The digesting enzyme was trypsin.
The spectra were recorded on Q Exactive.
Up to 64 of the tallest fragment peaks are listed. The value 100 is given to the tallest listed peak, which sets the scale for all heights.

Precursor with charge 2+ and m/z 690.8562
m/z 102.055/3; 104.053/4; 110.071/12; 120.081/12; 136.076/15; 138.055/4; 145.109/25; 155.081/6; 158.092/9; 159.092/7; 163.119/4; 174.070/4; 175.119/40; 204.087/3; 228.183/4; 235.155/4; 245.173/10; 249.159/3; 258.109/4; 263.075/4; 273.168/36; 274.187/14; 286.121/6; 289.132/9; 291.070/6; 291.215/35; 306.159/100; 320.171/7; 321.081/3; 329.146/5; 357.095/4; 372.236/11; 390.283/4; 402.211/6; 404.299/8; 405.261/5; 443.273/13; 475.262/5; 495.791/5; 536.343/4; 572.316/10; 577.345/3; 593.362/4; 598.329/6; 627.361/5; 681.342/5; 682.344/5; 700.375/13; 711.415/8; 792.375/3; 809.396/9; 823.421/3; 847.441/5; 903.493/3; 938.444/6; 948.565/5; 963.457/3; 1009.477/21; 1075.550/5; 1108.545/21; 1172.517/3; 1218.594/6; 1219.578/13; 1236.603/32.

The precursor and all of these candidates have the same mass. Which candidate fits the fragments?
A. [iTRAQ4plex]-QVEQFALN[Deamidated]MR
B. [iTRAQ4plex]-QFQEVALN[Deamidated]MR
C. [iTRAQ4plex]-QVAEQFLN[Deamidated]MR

Candidate C. Matched b and y fragment ions: 8 for A, 6 for B and 14 for C.

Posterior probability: 0.99
Peaks accounted for: imm. E (102.055); imm. M (104.053); imm. F (120.081); tag ion (145.109); y1-NH3 (158.092); y1 (175.119); a1 (245.173); int. EQ (258.109); b1 (273.168); y2-NH3 (289.132); y2 (306.159); int. AEQ (329.146); b2 (372.236); b3 (443.273); b4 (572.316); y5 (681.342); precursor-NH3 2+ (682.344); b5 (700.375); y6-NH3 (792.375); y6 (809.396); b6 (847.441); y7 (938.444); y8 (1009.477); b8 (1075.550); y9 (1108.545)